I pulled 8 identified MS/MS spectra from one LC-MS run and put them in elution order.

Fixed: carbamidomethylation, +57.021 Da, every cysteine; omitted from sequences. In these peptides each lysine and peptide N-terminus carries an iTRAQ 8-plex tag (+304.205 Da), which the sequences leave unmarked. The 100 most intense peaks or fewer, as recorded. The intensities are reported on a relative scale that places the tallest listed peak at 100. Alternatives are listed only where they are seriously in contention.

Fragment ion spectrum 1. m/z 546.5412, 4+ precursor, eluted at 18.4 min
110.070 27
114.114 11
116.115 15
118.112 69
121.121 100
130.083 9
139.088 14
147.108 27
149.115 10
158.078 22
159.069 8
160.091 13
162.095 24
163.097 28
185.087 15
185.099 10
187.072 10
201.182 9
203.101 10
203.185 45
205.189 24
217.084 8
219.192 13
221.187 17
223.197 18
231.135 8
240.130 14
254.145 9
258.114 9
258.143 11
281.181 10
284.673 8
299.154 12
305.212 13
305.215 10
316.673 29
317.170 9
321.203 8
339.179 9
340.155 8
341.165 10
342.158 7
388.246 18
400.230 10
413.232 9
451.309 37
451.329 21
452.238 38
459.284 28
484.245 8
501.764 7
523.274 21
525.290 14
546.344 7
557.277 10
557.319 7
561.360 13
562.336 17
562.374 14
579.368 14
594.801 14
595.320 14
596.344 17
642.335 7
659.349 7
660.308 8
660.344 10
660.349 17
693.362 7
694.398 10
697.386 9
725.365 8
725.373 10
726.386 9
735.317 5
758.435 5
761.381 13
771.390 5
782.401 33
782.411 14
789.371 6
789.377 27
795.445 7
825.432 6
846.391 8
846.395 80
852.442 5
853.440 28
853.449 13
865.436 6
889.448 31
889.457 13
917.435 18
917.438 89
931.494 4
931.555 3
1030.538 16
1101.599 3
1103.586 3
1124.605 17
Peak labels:
451.309,y1 +K
579.368,y2 +Q
694.398,y3 +D
795.445,y4 +T
452.238,b1 +M[+15.9949]
523.274,b2 +A
660.344,b3 +H
789.377,b4 +E
846.395,b5 +G
917.438,b6 +A
1030.538,b7 +L
594.801,b9^2+ +TG
561.360,y2-18
562.336,y2-17
459.284,b2-64
596.344,b3-64
642.335,b3-18
771.390,b4-18
782.401,b5-64
853.440,b6-64
557.277,b8-18^2+
761.381,a4
889.448,a6
240.130,internal TGV-18
258.143,internal TGV
110.070,Imm-H
305.212,cleaved tag
114.114,reporter
116.115,reporter
118.112,reporter
121.121,reporter
Call: M[+15.9949]AHEGALTGVTTDQK
Est. probability: 0.99

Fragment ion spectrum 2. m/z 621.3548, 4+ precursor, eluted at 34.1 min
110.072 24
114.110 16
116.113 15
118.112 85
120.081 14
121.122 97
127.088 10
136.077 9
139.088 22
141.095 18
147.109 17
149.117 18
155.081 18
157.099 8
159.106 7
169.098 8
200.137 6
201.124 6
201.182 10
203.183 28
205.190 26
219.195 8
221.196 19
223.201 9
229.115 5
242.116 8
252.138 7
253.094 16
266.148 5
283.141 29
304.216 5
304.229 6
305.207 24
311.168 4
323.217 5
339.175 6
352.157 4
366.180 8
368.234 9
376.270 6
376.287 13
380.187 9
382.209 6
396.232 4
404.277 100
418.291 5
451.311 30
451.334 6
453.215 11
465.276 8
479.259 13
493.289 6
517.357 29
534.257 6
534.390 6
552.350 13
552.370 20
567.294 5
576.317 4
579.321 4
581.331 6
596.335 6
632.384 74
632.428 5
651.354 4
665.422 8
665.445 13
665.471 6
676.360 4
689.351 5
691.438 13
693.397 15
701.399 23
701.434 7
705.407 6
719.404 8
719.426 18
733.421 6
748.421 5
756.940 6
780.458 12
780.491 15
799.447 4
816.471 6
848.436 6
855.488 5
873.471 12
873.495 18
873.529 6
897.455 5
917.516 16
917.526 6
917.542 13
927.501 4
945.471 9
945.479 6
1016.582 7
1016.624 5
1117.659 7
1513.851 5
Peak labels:
451.311,y1 +K
552.370,y2 +T
665.445,y3 +I
780.491,y4 +D
917.542,y5 +H
1016.624,y6 +V
1117.659,y7 +T
756.940,y11^2+
404.277,b1 +V
517.357,b2 +L
632.384,b3 +D
719.426,b4 +S
816.471,b5 +P
873.495,b6 +G
748.421,y11-17^2+
917.516,y15-17^2+
701.399,b4-18
855.488,b6-18
376.287,a1
266.148,internal PPA
283.141,internal PAN
366.180,internal HDI
596.335,internal PANITV
110.072,Imm-H
114.110,reporter
116.113,reporter
118.112,reporter
121.122,reporter
Call: VLDSPGPPANITVHDITK
Est. probability: 0.99

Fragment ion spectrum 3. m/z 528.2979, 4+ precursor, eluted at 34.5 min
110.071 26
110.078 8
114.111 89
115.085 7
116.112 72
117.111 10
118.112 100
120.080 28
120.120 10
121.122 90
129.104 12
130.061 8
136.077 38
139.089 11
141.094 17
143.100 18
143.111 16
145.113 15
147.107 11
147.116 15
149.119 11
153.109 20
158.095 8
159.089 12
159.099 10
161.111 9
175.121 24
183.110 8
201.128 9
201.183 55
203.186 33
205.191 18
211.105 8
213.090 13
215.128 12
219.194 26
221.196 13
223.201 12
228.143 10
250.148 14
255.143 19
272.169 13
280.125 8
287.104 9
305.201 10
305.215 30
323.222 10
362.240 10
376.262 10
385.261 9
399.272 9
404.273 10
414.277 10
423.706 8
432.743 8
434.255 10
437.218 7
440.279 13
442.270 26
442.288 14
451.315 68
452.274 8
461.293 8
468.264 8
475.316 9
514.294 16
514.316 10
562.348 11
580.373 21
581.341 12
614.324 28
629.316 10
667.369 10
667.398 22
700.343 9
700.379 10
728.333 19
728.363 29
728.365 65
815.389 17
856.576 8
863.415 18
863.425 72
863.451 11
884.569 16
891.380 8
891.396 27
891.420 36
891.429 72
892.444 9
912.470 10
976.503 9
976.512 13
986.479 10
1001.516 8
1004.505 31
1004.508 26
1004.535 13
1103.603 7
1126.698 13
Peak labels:
451.315,y1 +K
667.398,y3 +SE
442.270,b1 +H
250.148,b2^2+ +G
614.324,b3 +D
728.363,b4 +N
891.429,b5 +Y
1004.508,b6 +L
562.348,y2-18
437.218,b5-18^2+
986.479,b6-18
414.277,a1
863.425,a5
976.512,a6
110.071,Imm-H
136.077,Imm-Y
305.215,cleaved tag
114.111,reporter
116.112,reporter
117.111,reporter
118.112,reporter
120.120,reporter
121.122,reporter
Call: HGDNYLVLNLSEK
Est. probability: 0.99

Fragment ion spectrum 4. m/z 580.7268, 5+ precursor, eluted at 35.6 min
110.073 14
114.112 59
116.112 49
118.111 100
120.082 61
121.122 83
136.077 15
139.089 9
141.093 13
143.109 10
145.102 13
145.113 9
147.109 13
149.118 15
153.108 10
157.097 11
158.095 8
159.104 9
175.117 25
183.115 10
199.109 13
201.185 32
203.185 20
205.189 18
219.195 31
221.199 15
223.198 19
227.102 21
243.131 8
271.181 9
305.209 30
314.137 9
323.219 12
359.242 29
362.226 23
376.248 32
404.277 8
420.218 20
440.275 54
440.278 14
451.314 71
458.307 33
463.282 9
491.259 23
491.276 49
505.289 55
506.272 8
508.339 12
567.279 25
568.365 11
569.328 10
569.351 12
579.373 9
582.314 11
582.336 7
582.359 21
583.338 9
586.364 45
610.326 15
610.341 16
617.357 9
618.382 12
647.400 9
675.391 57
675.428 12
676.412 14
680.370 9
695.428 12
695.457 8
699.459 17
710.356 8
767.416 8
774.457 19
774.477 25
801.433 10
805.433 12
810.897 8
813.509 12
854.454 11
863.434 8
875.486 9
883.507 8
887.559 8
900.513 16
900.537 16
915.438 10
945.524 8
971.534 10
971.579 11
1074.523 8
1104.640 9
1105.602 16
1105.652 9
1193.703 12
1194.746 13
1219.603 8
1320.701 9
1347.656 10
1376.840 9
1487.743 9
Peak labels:
451.314,y1 +K
582.359,y2 +M
695.428,y3 +L
376.248,b1 +A
505.289,b2 +E
618.382,b3 +I
675.391,b4 +G
774.457,b5 +V
887.559,b6 +I
875.486,b11^2+
647.400,a4
305.209,cleaved tag
114.112,reporter
116.112,reporter
118.111,reporter
121.122,reporter
Call: AEIGVIEGDKEAASPELMK
Est. probability: 0.99

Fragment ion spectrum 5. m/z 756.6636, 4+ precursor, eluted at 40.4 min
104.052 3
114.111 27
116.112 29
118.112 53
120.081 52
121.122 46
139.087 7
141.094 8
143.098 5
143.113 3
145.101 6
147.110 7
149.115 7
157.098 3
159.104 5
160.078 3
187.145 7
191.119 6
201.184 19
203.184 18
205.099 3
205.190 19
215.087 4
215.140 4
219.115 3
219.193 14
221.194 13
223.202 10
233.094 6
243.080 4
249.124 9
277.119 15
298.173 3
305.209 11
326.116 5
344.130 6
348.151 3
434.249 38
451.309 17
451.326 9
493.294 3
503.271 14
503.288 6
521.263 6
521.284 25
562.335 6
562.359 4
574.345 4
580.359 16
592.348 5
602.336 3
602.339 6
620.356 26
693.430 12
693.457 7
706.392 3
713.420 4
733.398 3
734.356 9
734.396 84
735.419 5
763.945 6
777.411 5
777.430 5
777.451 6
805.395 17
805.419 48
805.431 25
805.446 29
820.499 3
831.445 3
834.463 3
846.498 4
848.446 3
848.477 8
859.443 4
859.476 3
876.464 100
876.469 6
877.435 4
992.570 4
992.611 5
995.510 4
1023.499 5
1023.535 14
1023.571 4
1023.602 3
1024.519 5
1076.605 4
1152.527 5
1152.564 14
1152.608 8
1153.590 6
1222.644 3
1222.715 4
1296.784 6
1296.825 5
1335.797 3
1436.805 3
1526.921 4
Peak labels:
451.326,y1 +K
580.359,y2 +E
693.457,y3 +L
1296.825,y6 +GNK
713.420,y7^2+ +E
1526.921,y8 +T
763.945,y8^2+
820.499,y9^2+ +L
434.249,b1 +E
521.284,b2 +S
620.356,b3 +V
734.396,b4 +N
805.431,b5 +A
876.469,b6 +A
1023.535,b7 +F
1152.564,b8 +E
1222.644,b17^2+
562.359,y2-18
503.271,b2-18
602.339,b3-18
859.443,b6-17
493.294,a2
592.348,a3
848.477,a6
104.052,Imm-M
305.209,cleaved tag
114.111,reporter
116.112,reporter
118.112,reporter
121.122,reporter
Call: ESVNAAFEMTLTEGNKLEK
Est. probability: 0.99

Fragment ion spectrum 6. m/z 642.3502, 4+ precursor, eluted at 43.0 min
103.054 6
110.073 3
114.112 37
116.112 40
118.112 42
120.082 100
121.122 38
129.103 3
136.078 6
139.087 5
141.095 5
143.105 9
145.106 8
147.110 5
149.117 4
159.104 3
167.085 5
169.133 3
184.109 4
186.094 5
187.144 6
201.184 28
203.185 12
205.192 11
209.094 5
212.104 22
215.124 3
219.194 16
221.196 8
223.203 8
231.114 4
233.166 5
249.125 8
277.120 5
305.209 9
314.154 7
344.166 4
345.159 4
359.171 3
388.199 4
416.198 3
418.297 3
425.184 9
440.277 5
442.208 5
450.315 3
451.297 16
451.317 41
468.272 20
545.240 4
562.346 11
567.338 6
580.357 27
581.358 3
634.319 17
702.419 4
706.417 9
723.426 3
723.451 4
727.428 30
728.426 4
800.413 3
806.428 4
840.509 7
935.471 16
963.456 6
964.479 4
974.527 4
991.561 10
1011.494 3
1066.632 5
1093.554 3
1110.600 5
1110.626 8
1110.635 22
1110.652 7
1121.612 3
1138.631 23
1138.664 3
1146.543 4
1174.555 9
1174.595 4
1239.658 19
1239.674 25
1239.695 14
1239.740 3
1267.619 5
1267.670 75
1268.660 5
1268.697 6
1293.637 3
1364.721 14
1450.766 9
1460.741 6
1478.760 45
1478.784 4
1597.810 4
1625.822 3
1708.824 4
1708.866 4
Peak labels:
451.317,y1 +K
580.357,y2 +E
727.428,y3 +F
840.509,y4 +L
468.272,b1 +Y
567.338,b2 +V
723.451,b3 +R
991.561,b7
1138.631,b8 +F
1267.670,b9 +E
1364.721,b10 +P
1478.760,b11 +N
1625.822,b12 +F
562.346,y2-18
706.417,b3-17
974.527,b7-17
1121.612,b8-17
1460.741,b11-18
1708.866,b13-18
440.277,a1
1110.635,a8
1239.674,a9
1450.766,a11
184.109,internal PN-28
212.104,internal PN
359.171,internal PNF
136.078,Imm-Y
305.209,cleaved tag
114.112,reporter
116.112,reporter
118.112,reporter
121.122,reporter
581.358,y2 iso1
728.426,y3 iso1
Call: YVRPGGGFEPNFTLFEK
Est. probability: 0.99

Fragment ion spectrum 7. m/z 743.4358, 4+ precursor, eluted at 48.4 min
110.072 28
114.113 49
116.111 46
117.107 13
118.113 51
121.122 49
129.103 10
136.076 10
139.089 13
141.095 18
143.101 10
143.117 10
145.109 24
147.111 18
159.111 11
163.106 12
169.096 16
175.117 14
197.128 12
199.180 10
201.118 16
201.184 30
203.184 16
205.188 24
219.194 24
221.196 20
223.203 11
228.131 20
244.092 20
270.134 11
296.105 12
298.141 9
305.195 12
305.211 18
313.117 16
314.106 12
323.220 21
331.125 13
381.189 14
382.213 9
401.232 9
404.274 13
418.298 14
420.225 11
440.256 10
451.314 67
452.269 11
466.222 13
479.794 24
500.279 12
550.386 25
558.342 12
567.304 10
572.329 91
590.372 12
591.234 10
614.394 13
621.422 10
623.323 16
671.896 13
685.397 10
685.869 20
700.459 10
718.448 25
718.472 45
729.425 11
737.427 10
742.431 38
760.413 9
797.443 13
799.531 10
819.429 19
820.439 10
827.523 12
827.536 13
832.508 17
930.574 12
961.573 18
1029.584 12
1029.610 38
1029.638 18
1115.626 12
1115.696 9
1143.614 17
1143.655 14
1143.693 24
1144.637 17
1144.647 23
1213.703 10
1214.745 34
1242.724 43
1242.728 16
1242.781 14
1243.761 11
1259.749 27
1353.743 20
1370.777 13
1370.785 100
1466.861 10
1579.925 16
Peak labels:
451.314,y1 +K
550.386,y2 +V
621.422,y3 +A
718.472,y4 +P
832.508,y5 +N
827.536,b5
479.794,b6^2+ +M
1029.610,b7 +A
1143.655,b8 +N
572.329,b8^2+
1242.728,b9 +V
1370.785,b10 +Q
700.459,y4-18
1353.743,b10-17
1466.861,b11-17
1579.925,b12-17
331.125,internal QDS
305.211,cleaved tag
114.113,reporter
116.111,reporter
117.107,reporter
118.113,reporter
121.122,reporter
Call: ARPVVMANVQLLVQDSLNPAVK
Est. probability: 0.99

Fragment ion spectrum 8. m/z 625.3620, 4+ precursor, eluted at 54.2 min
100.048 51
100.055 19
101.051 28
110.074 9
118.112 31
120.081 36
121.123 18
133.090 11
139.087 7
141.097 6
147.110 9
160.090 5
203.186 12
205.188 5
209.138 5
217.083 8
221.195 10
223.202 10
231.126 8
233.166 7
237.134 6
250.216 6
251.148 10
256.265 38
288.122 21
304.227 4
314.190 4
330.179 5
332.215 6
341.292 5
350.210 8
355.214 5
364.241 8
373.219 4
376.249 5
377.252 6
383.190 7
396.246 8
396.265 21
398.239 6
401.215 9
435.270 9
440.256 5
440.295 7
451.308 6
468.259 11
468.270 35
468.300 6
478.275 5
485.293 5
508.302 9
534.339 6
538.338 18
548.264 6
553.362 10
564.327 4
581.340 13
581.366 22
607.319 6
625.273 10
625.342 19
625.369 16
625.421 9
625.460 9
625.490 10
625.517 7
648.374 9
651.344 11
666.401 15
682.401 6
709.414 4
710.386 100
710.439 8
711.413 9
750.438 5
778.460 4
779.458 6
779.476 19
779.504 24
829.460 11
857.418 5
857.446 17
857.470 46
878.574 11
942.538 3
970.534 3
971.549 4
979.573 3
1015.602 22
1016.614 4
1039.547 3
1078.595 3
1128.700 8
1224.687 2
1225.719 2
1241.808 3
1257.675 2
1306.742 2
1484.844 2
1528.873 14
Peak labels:
666.401,y3 +QSK
779.504,y4 +L
878.574,y5 +V
1015.602,y6 +H
1128.700,y7 +I
1241.808,y8 +I
1528.873,y11 +SEA
468.270,b1 +Y
581.366,b2 +L
857.470,b4 +EF
1257.675,b8
553.362,a2
682.401,a3
625.369,p^4+
288.122,internal SEA
435.270,internal AIIH
110.074,Imm-H
118.112,reporter
121.123,reporter
1016.614,y6 iso1
Call: YLEFISEAIIHVLQSK
Est. probability: 0.99

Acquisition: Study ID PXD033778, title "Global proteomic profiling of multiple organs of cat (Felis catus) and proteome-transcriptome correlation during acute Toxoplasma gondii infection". Sample source (organism): Felis catus. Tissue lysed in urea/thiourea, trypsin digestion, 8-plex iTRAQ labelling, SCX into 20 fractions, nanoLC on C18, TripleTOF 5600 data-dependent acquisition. Recorded for this sample: time: 7 days post-infection. Proteolysis was carried out with trypsin. What were the spectra measured on? TripleTOF 5600.